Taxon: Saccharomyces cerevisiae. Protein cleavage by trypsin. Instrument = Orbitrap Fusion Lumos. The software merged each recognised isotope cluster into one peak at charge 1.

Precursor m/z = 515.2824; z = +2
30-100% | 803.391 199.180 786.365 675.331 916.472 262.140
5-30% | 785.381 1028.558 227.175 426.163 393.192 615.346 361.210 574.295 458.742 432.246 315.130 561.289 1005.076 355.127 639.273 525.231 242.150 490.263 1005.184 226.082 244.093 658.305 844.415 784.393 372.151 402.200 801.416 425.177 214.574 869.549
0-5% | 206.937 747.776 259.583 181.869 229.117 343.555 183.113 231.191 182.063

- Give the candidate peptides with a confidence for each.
  LLQNEAVDK - confident

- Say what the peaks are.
  199.18 a2; 226.08 internal NE-18; 227.18 b2; 242.15 internal LQ; 244.09 internal NE; 262.14 y2; 315.13 internal NEA; 361.21 y3; 372.15 internal QNE; 393.19 y7-18^2; 402.20 y7^2; 432.25 y4; 458.74 y8^2; 561.29 y5; 658.31 y6-17; 675.33 y6; 785.38 y7-18; 786.37 y7-17; 803.39 y7; 916.47 y8